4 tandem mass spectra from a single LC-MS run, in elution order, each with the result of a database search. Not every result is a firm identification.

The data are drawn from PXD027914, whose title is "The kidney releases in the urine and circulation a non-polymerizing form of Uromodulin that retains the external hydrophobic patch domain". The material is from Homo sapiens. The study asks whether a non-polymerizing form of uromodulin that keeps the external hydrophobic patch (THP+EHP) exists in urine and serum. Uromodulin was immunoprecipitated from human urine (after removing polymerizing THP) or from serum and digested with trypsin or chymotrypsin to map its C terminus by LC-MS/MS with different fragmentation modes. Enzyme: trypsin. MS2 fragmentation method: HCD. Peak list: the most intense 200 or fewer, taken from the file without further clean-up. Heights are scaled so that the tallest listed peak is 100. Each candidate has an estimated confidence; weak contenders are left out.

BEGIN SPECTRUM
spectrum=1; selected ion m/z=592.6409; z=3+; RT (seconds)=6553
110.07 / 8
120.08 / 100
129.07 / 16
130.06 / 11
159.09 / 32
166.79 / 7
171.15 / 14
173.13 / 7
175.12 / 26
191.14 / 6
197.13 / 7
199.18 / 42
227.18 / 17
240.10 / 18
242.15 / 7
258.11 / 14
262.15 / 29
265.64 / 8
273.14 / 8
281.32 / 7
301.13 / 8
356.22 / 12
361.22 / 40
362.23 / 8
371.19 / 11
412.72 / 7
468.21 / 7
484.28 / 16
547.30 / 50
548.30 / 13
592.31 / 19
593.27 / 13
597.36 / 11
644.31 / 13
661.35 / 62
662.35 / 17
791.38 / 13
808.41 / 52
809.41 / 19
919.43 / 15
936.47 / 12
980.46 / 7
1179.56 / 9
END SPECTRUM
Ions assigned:
120.08	imm. F
159.09	imm. W
175.12	y1+
199.18	a2+
227.18	b2+
240.10	int EQ-H2O
242.15	int QL
258.11	int EQ
262.15	y2+
265.64	y4-NH3++
273.14	int NW-CO
301.13	int NW
356.22	b3+
361.22	y3+
371.19	int LEQ
484.28	b4+
547.30	y4+
548.30	y4+ isotope
597.36	b5+
661.35	y5+
662.35	y5+ isotope
791.38	y6-NH3+
808.41	y6+
809.41	y6+ isotope
936.47	y7+
1179.56	y9+
Call: LLEQLNEQFNWVSR, almost certain, 99%

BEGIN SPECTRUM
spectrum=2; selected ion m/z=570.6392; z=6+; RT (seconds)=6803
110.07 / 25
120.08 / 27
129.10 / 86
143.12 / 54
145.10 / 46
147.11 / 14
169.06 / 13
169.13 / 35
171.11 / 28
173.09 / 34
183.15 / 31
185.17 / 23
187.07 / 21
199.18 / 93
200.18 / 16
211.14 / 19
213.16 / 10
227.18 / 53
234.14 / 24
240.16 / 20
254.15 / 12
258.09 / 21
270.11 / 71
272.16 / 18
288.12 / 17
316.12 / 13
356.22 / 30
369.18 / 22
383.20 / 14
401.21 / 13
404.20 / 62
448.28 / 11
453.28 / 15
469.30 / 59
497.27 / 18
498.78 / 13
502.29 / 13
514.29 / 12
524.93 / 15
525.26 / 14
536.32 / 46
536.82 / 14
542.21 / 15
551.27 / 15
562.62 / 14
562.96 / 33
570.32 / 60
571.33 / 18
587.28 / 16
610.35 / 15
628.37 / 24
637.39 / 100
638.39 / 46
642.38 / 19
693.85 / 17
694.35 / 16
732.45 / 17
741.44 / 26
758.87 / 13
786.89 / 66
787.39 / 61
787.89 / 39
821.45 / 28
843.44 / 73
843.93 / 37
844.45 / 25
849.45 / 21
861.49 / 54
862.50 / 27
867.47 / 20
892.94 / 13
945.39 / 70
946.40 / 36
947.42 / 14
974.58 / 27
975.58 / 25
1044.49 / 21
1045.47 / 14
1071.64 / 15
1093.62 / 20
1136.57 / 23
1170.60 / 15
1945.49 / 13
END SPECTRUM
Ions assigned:
110.07	imm. H
120.08	imm. F
129.10	y1-H2O+
147.11	y1+
199.18	a2+
200.18	a2+ isotope
227.18	b2+
254.15	int VPG
270.11	int PGN(deam)
272.16	int VTA
288.12	int GET
316.12	int EGE
356.22	b3+
369.18	int VPGN(deam)
404.20	y3+
453.28	int PNLK
524.93	y13+++
551.27	y4+
562.62	y14+++
562.96	y14+++ isotope
693.85	y11++
694.35	y11++ isotope
786.89	y13++
787.39	y13++ isotope
787.89	y13++ 2nd isotope
843.44	y14++
849.45	b8-NH3+
945.39	y7+
1044.49	y8+
1093.62	b10+
Call: IIEGEPNLKVPGN(deam)VTAVLGETLKVPC(cam)HFPC(cam)K selected as M+1, more likely than not, 75%; alternatively IIEGEPNLKVPGNVTAVLGETLKVPC(cam)HFPC(cam)K selected as M+2, less likely, 10%; alternatively something else, less likely, 15%
A deamidated peptide is hard to tell from a heavier isotope of the unmodified one.

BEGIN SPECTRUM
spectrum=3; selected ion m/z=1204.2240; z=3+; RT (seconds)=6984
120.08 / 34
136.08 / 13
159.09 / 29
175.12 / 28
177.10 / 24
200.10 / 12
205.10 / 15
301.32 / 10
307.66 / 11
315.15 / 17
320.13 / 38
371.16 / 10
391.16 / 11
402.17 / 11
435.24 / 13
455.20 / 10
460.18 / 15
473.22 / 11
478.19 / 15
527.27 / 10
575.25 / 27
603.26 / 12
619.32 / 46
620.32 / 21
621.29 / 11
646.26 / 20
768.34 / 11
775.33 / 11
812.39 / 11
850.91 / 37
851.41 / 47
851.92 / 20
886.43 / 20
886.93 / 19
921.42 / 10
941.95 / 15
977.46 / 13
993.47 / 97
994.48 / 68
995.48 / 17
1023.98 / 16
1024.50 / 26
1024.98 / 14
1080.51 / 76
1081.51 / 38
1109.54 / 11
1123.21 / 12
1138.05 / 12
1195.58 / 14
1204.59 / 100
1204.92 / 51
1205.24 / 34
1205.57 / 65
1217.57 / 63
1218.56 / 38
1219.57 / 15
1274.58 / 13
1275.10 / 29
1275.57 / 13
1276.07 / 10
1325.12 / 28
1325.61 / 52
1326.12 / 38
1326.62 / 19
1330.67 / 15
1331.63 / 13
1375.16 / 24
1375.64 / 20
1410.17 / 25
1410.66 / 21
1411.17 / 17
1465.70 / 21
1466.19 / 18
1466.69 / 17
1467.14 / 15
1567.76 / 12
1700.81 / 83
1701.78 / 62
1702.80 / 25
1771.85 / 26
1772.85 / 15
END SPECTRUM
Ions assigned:
120.08	imm. F
136.08	imm. Y
159.09	imm. W
175.12	y1+
177.10	a2+
200.10	int QA
205.10	b2+
315.15	int WQ
320.13	b3+
371.16	int PSGE
391.16	b4+
402.17	int SWQ
435.24	y3+
460.18	b5-H2O+
478.19	b5+
619.32	y5+
620.32	y5+ isotope
646.26	b6-H2O+
850.91	y15++
851.41	y15++ isotope
851.92	y15++ 2nd isotope
886.43	y16++
941.95	y17-NH3++
993.47	y8+
994.48	y8+ isotope
995.48	y8+ 2nd isotope
1023.98	y18++
1080.51	y9+
1081.51	y9+ isotope
1217.57	y10+
1218.56	y10+ isotope
1219.57	y10+ 2nd isotope
1274.58	y24++
1325.12	y25++
1330.67	y11+
1410.17	y27++
1465.70	y28-NH3++
1700.81	y15+
1771.85	y16+
1772.85	y16+ isotope
Call: GFN(deam)ASWQAVTGGC(cam)GGIFQAPSGEIHSPNYPSPYR, highly likely, 90%

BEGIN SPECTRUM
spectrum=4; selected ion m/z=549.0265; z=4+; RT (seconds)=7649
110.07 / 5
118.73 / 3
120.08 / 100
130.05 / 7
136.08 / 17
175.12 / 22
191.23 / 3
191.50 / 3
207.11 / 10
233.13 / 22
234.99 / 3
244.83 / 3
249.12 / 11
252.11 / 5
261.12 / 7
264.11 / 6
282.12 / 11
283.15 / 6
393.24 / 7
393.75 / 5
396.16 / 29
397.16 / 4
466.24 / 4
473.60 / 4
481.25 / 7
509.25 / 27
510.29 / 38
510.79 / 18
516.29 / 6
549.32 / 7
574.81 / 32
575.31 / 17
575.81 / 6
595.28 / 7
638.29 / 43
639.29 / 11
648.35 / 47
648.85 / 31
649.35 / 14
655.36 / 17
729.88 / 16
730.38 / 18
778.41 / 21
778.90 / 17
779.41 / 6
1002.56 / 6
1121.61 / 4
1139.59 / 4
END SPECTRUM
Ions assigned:
110.07	imm. H
120.08	imm. F
136.08	imm. Y
175.12	y1+
233.13	int PY-CO
252.11	int HN
261.12	int PY
264.11	b2-H2O+
282.12	b2+
393.24	y6++
393.75	y6++ isotope
396.16	b3+
397.16	b3+ isotope
481.25	a4+
509.25	b4+
510.29	y8++
510.79	y8++ isotope
574.81	y9++
575.31	y9++ isotope
575.81	y9++ 2nd isotope
638.29	b5+
639.29	b5+ isotope
648.35	y10++
648.85	y10++ isotope
649.35	y10++ 2nd isotope
655.36	y5-NH3+
729.88	y11++
730.38	y11++ isotope
778.41	y12++
1002.56	y8-NH3+
Call: (carb)-THNLEPYFESFINNLRR, highly likely, 90%